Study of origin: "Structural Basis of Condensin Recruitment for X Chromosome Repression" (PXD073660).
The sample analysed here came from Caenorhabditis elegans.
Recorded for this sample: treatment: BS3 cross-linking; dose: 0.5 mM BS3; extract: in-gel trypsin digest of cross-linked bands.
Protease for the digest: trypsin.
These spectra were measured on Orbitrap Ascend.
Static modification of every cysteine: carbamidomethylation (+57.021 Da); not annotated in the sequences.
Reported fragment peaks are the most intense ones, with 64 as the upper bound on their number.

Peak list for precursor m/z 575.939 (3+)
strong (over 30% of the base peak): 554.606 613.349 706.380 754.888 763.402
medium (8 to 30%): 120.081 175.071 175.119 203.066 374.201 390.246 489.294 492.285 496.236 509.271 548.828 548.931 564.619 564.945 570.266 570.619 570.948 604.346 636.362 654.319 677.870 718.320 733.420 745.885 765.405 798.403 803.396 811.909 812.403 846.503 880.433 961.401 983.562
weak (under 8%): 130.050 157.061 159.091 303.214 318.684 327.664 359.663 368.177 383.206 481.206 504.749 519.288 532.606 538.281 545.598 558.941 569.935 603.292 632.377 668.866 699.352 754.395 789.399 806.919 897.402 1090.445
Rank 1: M[+15.9949]GRIEDQDEFWKR
Est. probability: 99%
PTMs: oxidation on M1
Molecular formula: C74H112N22O24S
Theoretical neutral mass: 1724.7941 Da
Matched intensity: 27%
Bonds covered: 8 of 12
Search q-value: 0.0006
Protein match: Condensin complex subunit dpy-26 (dpy-26, G5EGE9)
Protein's organism: Caenorhabditis elegans
Order not fixed by the main ion series: M1-E5
What each peak is: immonium F at 120.081, immonium W at 159.091, y1 at 175.119, y2 at 303.214, y4^2+ at 318.684, b6^2+ at 359.663, y5-H2O^2+ at 374.201, y5^2+ at 383.206, b8^2+ at 481.206, y3 at 489.294, y7-NH3^2+ at 496.236, y7^2+ at 504.749, parent-CH4SO^3+ at 554.606, parent-H2O^3+ at 569.935, parent-NH3^3+ at 570.266, b5 at 603.292, y4 at 636.362, b6-CH4SO at 654.319, b6 at 718.320, y5 at 765.405, y6 at 880.433, b8-CH4SO at 897.402, b8 at 961.401, b9 at 1090.445
Probable second peptide in the scan: DSNGEEIHLTLESRK (3+), giving b2 at 203.066, y3 at 390.246, y4 at 519.288, y5 at 632.377, y6 at 733.420, y7 at 846.503, y8 at 983.562